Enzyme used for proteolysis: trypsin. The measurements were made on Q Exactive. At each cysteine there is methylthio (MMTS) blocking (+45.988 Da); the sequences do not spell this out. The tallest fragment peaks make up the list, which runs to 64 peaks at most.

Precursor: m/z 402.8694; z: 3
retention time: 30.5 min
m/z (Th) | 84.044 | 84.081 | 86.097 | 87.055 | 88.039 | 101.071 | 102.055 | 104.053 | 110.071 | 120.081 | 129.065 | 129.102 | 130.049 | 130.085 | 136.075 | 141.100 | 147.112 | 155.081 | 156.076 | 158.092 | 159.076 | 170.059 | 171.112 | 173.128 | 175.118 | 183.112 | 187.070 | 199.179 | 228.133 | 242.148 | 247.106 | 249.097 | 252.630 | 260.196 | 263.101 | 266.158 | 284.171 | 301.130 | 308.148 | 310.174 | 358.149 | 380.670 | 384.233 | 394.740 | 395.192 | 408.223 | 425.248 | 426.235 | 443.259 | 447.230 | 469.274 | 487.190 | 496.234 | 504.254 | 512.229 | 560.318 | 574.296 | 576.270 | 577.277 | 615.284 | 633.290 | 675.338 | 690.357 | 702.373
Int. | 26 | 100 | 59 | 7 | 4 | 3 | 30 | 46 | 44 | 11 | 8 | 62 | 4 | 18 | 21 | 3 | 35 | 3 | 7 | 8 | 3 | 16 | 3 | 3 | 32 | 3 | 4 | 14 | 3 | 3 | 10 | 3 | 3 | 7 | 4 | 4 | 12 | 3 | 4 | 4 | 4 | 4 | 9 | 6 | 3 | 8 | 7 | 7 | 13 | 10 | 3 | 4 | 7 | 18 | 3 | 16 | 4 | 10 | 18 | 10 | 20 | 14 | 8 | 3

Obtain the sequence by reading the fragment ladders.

The 3+ precursor at m/z 402.8694 corresponds to a neutral mass of 1205.586 Da.

Start at 19.018 (water plus a proton) and follow the y series from the C-terminus:
y1 147.112: +128.094 = K
y2 284.171: +137.059 = H
y3 447.230: +163.059 = Y
y4 504.254: +57.024 = G
y5 633.290: +129.036 = E
Taking the last y ion from MH+ leaves 573.30 = a gap (residues unknown)

Reading from the N-terminal end, the b series starts at a proton (1.007):
b ion 443.259: +442.252 = a gap (residues unknown)
b ion 574.296: +131.037 = M

The steps fix <gap 442.252>MEGYHK, where a mass stands for residues that they leave open.

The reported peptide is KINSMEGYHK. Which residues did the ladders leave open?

KINS weighs 442.254, for the gap of 442.252.
Whole peptide: calculated 1205.586 Da, measured 1205.586.

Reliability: 0.99
Ions assigned: immonium E-H2O = 84.044, immonium K-NH3 = 84.081, immonium L/I = 86.097, immonium N = 87.055, immonium E = 102.055, immonium M = 104.053, immonium H = 110.071, y1-H2O = 129.102, y1-NH3 = 130.085, immonium Y = 136.075, y1 = 147.112, y4(2+) = 252.630, y2-H2O = 266.158, y2 = 284.171, y5-H2O(2+) = 308.148, internal GYH = 358.149, b4-H2O = 425.248, b4-NH3 = 426.235, b4 = 443.259, y3 = 447.230, internal EGYH = 487.190, y4 = 504.254, b5 = 574.296, y5-H2O = 615.284, y5 = 633.290